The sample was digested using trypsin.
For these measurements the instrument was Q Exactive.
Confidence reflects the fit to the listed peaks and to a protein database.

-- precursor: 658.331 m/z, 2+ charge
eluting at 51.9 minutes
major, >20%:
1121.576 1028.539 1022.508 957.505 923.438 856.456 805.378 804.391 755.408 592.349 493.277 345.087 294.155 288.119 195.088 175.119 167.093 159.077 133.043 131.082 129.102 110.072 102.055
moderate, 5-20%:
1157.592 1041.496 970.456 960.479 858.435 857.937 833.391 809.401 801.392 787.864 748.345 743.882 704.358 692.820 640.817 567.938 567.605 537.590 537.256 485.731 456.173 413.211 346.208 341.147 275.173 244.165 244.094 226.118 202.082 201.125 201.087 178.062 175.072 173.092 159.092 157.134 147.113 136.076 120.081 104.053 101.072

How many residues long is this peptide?
Peptide length = 13 residues.

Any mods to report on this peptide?
No, none to report.

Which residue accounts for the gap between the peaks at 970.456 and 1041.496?
Between the peaks lies a gap of 71.040, matching alanine (A), for which the residue mass is 71.037.

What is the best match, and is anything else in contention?
SAEATTYVFAGAK
P(correct): 99%

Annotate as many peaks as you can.
y1: 147.113
y3: 275.173
y4: 346.208
y5: 493.277
y6: 592.349
y7: 755.408
y8: 856.456
y9: 957.505
y10: 1028.539
y11: 1157.592
b2: 159.077
b3: 288.119
b9: 970.456
b10: 1041.496
y1-H2O: 129.102
y2-NH3: 201.125
b4-H2O: 341.147
b8-H2O: 805.378
a2: 131.082
imm(E): 102.055
imm(F): 120.081
imm(Y): 136.076

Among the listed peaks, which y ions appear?
y1, y3, y4, y5, y6, y7, y8, y9, y10 and y11.

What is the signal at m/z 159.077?
Peak at m/z 159.077, assigned b2: the first 2 residues (SA), charge 1+.

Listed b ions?
b2, b3, b9 and b10.